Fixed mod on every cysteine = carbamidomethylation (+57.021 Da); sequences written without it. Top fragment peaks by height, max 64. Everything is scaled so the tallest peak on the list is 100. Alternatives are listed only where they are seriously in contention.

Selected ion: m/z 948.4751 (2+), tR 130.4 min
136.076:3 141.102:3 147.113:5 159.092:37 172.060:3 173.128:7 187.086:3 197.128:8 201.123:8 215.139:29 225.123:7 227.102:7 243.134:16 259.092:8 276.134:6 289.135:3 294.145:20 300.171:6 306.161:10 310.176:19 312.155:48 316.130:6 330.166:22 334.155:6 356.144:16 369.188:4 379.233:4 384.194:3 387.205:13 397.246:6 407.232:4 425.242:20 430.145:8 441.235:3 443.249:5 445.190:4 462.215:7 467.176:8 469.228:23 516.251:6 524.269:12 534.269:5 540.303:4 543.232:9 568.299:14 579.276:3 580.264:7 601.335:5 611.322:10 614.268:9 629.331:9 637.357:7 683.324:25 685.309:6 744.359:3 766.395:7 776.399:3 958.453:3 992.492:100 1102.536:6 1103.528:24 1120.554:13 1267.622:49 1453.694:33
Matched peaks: 136.08 = imm Y | 147.11 = y1+ | 159.09 = imm W | 173.13 = internal-IS-CO | 201.12 = internal-IS | 215.14 = a2+ | 225.12 = b2-H2O+ | 227.10 = internal-PE | 243.13 = b2+ | 259.09 = internal-EE | 276.13 = internal-FQ | 300.17 = internal-LW | 306.16 = internal-WF-CO | 310.18 = y2+ | 312.16 = b3-H2O+ | 330.17 = b3+ | 334.16 = internal-WF | 356.14 = internal-PEE | 387.21 = internal-SLW | 425.24 = b4-H2O+ | 443.25 = b4+ | 462.22 = internal-WFQ | 469.23 = internal-PEEL | 524.27 = y4+ | 534.27 = internal-SLWF | 568.30 = internal-PEELV | 601.34 = a5+ | 611.32 = b5-H2O+ | 629.33 = b5+ | 637.36 = y5+ | 683.32 = internal-PEELVD | 766.40 = y6+ | 776.40 = b6+ | 992.49 = y8+ | 1102.54 = y9-H2O+ | 1103.53 = y9-NH3+ | 1120.55 = y9+ | 1267.62 = y10+ | 1453.69 = y11+
Best hit: EISLWFQPEELVDYK, probability 0.99
Modifications: none | Elemental formula: C90H130N18O27 | Monoisotopic mass: 1894.9353 Da | Precursor error: +0.2 ppm | Explained intensity: 82% | Cleavages seen: 11 of 14 | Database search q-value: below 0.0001 | Species: Rattus norvegicus | Measured neutral mass: 1894.936 Da | Stretches of unproven order: E1-I2, P8-E9, V12-D13

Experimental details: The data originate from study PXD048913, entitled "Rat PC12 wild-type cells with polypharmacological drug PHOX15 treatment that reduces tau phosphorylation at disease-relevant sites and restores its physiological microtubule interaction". The sample is from Rattus norvegicus. Proteins were proteolysed with trypsin. Instrument | Q Exactive.